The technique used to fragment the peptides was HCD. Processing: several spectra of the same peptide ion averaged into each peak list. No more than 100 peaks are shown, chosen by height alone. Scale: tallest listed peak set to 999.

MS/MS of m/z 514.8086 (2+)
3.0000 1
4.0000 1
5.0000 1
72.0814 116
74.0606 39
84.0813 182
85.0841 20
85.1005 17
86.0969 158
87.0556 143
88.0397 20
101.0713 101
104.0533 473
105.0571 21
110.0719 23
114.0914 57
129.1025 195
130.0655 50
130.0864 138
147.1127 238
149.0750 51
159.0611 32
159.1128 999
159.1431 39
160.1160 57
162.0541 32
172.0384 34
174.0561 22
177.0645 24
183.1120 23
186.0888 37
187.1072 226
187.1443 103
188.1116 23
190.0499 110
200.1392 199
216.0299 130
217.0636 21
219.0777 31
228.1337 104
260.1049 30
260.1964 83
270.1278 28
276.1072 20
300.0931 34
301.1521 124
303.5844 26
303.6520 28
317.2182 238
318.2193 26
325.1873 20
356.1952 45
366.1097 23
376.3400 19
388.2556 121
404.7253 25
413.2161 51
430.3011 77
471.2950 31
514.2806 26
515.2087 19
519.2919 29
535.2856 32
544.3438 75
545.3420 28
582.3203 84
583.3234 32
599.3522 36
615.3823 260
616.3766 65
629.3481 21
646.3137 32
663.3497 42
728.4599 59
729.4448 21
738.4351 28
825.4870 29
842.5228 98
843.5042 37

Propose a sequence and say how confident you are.
* SVNIANIGLK (confidence 99%)

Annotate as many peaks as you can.
72.08 is immonium V | 84.08 is immonium K-NH3 | 85.08 is immonium K-NH3 13C | 86.10 is immonium L/I | 87.06 is immonium N | 129.10 is y1-H2O | 130.09 is y1-NH3 | 147.11 is y1 | 159.11 is a2 | 160.12 is a2 13C | 186.09 is internal AN | 187.11 is b2 | 188.11 is b2 13C | 200.14 is internal NI-CO | 228.13 is internal NI | 260.20 is y2 | 301.15 is b3 | 317.22 is y3 | 318.22 is y3 13C | 356.20 is internal ANIG | 413.22 is internal NIAN | 430.30 is y4 | 471.30 is y9++ | 544.34 is y5 | 545.34 is y5 13C | 615.38 is y6 | 616.38 is y6 13C | 728.46 is y7 | 825.49 is y8-NH3

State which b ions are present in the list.
b2 and b3.